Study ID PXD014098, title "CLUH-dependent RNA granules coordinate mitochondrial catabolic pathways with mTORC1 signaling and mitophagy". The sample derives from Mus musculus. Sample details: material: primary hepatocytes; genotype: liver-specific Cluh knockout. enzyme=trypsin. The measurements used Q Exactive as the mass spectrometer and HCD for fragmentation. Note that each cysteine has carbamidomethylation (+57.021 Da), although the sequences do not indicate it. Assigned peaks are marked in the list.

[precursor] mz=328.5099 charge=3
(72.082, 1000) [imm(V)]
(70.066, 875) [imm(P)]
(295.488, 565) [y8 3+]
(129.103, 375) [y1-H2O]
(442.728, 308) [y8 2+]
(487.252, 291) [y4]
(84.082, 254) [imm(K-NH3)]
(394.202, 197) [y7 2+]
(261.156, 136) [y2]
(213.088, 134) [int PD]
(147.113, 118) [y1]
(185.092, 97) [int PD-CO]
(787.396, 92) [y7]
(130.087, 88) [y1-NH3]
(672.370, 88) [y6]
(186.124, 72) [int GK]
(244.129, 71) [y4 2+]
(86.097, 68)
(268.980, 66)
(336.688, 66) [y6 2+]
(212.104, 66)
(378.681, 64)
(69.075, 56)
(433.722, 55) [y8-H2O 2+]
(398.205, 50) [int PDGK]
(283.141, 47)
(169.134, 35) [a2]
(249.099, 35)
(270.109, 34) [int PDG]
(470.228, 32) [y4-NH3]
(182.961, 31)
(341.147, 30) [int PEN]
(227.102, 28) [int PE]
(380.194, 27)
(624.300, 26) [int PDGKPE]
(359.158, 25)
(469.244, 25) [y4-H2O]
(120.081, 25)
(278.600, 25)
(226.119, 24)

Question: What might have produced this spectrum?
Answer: VPDGKPENK (prob. 0.99)